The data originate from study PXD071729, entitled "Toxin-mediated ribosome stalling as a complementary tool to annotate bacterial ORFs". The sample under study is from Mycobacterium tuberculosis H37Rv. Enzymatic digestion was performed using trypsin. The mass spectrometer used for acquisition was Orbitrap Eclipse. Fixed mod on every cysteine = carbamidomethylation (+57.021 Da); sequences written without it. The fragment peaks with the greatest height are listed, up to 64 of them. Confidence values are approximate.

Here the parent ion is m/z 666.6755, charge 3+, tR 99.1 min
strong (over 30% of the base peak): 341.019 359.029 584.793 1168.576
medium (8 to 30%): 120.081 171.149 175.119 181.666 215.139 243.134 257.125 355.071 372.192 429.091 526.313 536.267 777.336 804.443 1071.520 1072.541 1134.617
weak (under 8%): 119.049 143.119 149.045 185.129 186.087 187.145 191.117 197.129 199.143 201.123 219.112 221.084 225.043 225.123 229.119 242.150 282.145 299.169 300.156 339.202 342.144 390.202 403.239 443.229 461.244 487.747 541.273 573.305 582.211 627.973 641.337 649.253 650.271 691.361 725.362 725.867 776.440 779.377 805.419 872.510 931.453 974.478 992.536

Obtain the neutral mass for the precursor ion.
Mass (neutral) 1997.005 Da, computed as (m/z − 1.00728) × 3.

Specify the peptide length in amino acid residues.
Peptide length = 18 residues.

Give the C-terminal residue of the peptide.
The residue is arginine (R).

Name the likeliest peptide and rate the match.
ELFAAQGLPPFADDHITR (firm)

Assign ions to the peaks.
* 175.119 = y1
* 526.313 = y4
* 641.337 = y5
* 974.478 = y8
* 487.747 = y8++
* 1071.520 = y9
* 536.267 = y9++
* 1168.576 = y10
* 584.793 = y10++
* 243.134 = b2
* 390.202 = b3
* 461.244 = b4
* 725.362 = y13-NH3++
* 225.123 = b2-H2O
* 372.192 = b3-H2O
* 443.229 = b4-H2O
* 215.139 = a2
* 186.087 = int(QG)
* 191.117 = int(FA-CO)
* 219.112 = int(FA)
* 257.125 = int(AQG)
* 120.081 = F immonium
* 725.867 = y13-NH3++ isotope